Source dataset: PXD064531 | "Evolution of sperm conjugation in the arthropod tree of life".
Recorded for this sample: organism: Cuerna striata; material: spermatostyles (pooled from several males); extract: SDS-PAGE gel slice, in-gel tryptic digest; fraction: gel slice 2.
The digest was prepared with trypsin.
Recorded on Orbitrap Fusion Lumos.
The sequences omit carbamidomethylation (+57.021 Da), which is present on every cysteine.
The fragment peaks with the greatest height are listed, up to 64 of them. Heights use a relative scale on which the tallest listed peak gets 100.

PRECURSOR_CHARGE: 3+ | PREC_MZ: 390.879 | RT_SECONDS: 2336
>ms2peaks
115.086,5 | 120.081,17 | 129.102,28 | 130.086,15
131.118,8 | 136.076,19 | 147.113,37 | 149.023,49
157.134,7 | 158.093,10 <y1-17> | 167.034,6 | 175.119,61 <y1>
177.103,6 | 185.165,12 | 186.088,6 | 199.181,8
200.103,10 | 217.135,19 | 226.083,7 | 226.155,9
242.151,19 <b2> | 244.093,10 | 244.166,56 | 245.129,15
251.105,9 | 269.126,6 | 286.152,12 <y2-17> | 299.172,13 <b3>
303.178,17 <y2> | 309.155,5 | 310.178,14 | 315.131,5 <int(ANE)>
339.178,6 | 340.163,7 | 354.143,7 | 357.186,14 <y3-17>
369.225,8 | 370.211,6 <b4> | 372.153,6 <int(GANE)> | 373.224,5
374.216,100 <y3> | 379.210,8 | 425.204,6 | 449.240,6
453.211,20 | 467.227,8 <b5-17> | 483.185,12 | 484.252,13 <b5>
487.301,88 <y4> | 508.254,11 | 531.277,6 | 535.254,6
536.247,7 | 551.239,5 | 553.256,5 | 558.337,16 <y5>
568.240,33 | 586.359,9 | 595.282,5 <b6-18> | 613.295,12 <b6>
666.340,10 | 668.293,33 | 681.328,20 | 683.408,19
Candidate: IQGANEAIAQR (99%)
Chemical formula: C48H83N17O17
Theoretical neutral mass: 1169.6153 Da
Explained intensity: 39%
Precursor neutral mass: 1169.615 Da
Order taken from the database: I1-Q2